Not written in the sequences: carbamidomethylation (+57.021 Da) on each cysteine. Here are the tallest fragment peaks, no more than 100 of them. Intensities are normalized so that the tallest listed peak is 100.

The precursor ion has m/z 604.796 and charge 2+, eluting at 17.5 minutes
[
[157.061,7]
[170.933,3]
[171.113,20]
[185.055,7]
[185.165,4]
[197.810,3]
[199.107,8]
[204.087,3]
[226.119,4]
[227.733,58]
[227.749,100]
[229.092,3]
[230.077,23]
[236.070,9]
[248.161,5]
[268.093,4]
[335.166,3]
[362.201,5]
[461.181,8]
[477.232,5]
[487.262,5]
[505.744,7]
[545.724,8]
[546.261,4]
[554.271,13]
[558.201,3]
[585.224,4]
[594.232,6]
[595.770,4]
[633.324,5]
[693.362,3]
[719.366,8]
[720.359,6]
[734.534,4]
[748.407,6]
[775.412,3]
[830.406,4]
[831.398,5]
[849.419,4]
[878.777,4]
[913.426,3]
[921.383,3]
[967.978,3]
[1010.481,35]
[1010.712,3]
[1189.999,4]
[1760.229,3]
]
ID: TPPQRPAPQGC
Confidence: very high
PTMs: only the fixed ones
Chemical formula: C50H81N17O16S
Calculated monoisotopic mass: 1207.5768 Da
Intensity explained: 26%
Cleavages seen: 5 of 10
Neutral mass: 1207.577 Da
Order not shown by the fragments: Q4-A7, P8-Q9, G10-C11
Peak labels:
1010.48,y(9)
171.11,a(2)
554.27,y(10)++
236.07,y(2)
461.18,y(4)
199.11,b(2)
505.74,y(9)++
748.41,b(7)
487.26,b(9)++
913.43,y(8)

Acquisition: Digest: trypsin. Fragmentation used: HCD.